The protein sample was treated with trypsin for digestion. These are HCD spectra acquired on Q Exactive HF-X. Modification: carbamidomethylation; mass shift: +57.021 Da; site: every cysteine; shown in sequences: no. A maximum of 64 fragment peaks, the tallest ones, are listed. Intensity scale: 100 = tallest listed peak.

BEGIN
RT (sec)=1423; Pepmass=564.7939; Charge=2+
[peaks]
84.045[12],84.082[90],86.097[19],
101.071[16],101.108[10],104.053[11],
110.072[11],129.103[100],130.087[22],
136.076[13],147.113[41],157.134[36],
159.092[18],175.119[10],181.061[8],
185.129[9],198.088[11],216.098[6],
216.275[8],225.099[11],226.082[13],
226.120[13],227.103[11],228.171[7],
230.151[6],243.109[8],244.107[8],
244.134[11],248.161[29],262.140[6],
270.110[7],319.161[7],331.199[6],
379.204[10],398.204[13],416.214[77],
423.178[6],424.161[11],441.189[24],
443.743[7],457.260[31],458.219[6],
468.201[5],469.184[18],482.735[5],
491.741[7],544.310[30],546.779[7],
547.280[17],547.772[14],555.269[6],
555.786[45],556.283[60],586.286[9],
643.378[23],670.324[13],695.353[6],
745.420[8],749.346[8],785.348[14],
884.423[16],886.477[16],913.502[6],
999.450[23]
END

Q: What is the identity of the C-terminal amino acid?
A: Lysine (K)

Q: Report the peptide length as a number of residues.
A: The peptide is 10 residues long.

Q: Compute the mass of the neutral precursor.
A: Take the m/z, subtract 1.00728, multiply what remains by 2, and you get 1127.573 Da.

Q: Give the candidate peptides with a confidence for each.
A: QNGWVKPGDK
Chance of being right: 99%
Other candidates: none found

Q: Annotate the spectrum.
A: [(147.113, "y1"), (262.140, "y2"), (319.161, "y3"), (416.214, "y4"), (544.310, "y5"), (643.378, "y6"), (886.477, "y8"), (443.743, "y8^2+"), (243.109, "b2"), (491.741, "b9^2+"), (129.103, "y1-H2O"), (130.087, "y1-NH3"), (398.204, "y4-H2O"), (225.099, "b2-H2O"), (226.082, "b2-NH3"), (468.201, "b4-H2O"), (469.184, "b4-NH3"), (482.735, "b9-H2O^2+"), (101.071, "a1"), (555.786, "p-H2O^2+"), (556.283, "p-NH3^2+"), (228.171, "internal VK"), (244.107, "internal GW"), (270.110, "internal PGD"), (84.045, "Imm-Q-NH3"), (84.082, "Imm-K-NH3"), (101.108, "Imm-K"), (159.092, "Imm-W")]